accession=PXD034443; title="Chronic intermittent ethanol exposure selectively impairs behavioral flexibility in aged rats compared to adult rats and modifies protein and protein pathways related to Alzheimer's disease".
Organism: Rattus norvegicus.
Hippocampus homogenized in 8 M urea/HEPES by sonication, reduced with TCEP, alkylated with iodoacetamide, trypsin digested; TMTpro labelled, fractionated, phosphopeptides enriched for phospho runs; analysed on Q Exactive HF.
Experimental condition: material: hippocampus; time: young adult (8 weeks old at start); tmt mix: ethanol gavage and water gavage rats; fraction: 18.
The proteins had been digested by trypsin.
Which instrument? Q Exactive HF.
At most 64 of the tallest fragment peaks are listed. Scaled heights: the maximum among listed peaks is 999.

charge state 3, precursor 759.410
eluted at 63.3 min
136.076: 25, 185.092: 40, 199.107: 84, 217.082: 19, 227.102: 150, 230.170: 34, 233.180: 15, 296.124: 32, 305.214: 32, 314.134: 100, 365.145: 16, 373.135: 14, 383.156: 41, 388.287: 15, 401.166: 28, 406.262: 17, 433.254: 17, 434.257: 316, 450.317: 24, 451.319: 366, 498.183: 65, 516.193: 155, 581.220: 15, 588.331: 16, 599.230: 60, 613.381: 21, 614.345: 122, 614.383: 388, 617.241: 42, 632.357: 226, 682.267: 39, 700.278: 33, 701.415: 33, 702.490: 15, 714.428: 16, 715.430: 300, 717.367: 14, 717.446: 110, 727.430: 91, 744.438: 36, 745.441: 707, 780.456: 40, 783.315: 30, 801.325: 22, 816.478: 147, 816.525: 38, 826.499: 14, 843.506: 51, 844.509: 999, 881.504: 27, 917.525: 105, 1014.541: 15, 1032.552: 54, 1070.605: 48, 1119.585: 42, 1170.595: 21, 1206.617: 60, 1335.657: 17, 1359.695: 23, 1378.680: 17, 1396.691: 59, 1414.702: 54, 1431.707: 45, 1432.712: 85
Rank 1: [TMTpro]-EPTLVPESSDTTTYK[TMTpro]
ID confidence: 99%
Other possibilities: none in contention
Explained intensity: 84%; Bond coverage: 13 of 14; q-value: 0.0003
Peak annotations:
136.076  imm(Y)
199.107  int PT
217.082  int ES
227.102  int PE
296.124  int PES-H2O
305.214  intact tag
314.134  int PES
401.166  int PESS
406.262  a1
434.257  b1
451.319  y1
516.193  int PESSD
614.345  b3-H2O
614.383  y2
617.241  int PESSDT
632.357  b3
715.430  y3
717.446  a4
727.430  b4-H2O
745.441  b4
816.478  y4
826.499  b5-H2O
844.509  b5
917.525  y5
1014.541  y6-H2O
1032.552  y6
1070.605  b7
1119.585  y7
1206.617  y8
1335.657  y9
1359.695  b10
1414.702  y10-H2O
1432.712  y10